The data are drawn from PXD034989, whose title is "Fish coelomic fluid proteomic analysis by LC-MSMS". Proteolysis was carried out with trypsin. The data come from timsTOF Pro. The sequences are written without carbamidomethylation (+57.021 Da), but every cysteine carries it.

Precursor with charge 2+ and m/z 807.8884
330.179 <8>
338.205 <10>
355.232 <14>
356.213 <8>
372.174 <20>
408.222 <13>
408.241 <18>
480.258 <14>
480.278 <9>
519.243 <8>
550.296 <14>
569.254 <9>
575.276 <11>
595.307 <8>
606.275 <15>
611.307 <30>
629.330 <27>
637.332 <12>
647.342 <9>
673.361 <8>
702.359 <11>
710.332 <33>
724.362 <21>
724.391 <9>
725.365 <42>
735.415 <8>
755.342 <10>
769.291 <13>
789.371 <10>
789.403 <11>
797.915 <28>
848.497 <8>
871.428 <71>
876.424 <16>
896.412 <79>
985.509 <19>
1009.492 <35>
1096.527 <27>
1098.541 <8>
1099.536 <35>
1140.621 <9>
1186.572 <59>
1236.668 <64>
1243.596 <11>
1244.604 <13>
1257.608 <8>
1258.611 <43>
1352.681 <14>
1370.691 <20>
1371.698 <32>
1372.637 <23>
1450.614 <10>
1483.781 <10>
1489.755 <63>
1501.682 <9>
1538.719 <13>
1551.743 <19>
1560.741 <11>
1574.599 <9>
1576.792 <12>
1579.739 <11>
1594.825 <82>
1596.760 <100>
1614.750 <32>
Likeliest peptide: IEEFSLWDDYGLK
P(correct): 0.99
Theoretical neutral mass: 1613.7613 Da
Precursor error: +0.6 ppm
Share of listed intensity explained: 20%
Bonds covered: 9 of 12
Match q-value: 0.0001
Marked peaks: {"b3": 372.174, "y4": 480.278, "b4": 519.243, "y5": 595.307, "b5": 606.275, "y6": 710.332, "y7": 896.412, "y8": 1009.492, "y9": 1096.527, "y10": 1243.596, "y10 isotope": 1244.604, "y11": 1372.637, "y12": 1501.682}
Likely co-fragmented peptide: QILASDLFSSAAFGGK (2+, m/z 806.42): b3 355.232, y4 408.222, y6 550.296, y7 637.332, y8 724.362, y9 871.428, y11 1099.536, y12 1186.572, y13 1257.608, y14 1370.691, y15 1483.781